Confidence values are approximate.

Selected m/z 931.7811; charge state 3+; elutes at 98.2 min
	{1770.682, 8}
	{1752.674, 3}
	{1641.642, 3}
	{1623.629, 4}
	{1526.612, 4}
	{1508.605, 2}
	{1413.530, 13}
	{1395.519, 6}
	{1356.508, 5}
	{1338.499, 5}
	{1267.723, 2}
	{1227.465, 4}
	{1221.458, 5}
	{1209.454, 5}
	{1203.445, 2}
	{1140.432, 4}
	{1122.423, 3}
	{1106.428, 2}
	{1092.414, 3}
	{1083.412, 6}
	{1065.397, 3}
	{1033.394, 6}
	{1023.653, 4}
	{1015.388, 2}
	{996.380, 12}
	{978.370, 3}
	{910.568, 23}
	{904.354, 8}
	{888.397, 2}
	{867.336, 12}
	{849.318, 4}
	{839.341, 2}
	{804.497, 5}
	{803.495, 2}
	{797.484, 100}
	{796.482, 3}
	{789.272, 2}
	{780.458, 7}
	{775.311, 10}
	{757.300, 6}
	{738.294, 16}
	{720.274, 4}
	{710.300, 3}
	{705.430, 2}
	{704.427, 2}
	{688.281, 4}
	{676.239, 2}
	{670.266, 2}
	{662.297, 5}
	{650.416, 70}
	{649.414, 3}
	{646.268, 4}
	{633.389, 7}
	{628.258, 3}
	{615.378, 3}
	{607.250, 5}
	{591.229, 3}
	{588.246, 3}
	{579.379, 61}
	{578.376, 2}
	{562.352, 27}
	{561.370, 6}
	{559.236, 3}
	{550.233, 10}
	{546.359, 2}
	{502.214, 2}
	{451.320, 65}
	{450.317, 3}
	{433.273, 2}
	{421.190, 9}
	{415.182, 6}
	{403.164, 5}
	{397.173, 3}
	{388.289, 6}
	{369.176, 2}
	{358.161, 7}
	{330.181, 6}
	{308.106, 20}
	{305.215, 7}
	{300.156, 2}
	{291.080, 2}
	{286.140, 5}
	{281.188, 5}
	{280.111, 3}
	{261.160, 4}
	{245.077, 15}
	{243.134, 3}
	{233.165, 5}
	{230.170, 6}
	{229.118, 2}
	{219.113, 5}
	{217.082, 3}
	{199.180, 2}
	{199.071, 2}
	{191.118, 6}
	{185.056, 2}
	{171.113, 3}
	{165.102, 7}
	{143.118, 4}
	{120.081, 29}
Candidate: FC[Carbamidomethyl]LEGMEESGSEGLDELIFAQK[TMTpro], probability 0.99
PTMs: carbamidomethylation on C2 and a TMTpro tag on K22
Theoretical neutral mass: 2792.3209 Da
Precursor error: +0.2 ppm
Share of listed intensity explained: 80%
Cleavages seen: 20 of 21
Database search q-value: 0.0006
Protein's organism: Rattus norvegicus
Order taken from the database: F1-C2
Ion assignments: 451.320 (y1); 579.379 (y2); 650.416 (y3); 797.484 (y4); 910.568 (y5); 1023.653 (y6); 1267.723 (y8); 308.106 (b2); 421.190 (b3); 550.233 (b4); 607.250 (b5); 738.294 (b6); 867.336 (b7); 996.380 (b8); 1083.412 (b9); 1140.432 (b10); 1227.465 (b11); 1356.508 (b12); 1413.530 (b13); 1526.612 (b14); 1641.642 (b15); 1770.682 (b16); 561.370 (y2-H2O); 562.352 (y2-NH3); 633.389 (y3-NH3); 780.458 (y4-NH3); 978.370 (b8-H2O); 1065.397 (b9-H2O); 1122.423 (b10-H2O); 1209.454 (b11-H2O); 1338.499 (b12-H2O); 1395.519 (b13-H2O); 1508.605 (b14-H2O); 1623.629 (b15-H2O); 1752.674 (b16-H2O); 280.111 (a2); 710.300 (a6); 839.341 (a7); 143.118 (int(GL-CO)); 171.113 (int(GL)); 191.118 (int(FA-CO)); 199.071 (int(ES-H2O)); 217.082 (int(ES)); 219.113 (int(FA)); 229.118 (int(LD)); 233.165 (int(IF-CO)); 243.134 (int(LE)); 245.077 (int(DE)); 261.160 (int(IF)); 286.140 (int(GLD)); 300.156 (int(LEG)); 358.161 (int(LDE)); 403.164 (int(C[Carbamidomethyl]LE)); 415.182 (int(EGLD)); 120.081 (immonium F); 305.215 (whole tag)

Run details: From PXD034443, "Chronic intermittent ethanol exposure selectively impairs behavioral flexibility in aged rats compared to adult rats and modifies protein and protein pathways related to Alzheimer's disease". Sample from Rattus norvegicus. The sample: material: hippocampus; time: young adult (8 weeks old at start); tmt mix: ethanol gavage and water gavage rats; fraction: 14. The digestion used trypsin. Mass spectrometer used: Q Exactive HF.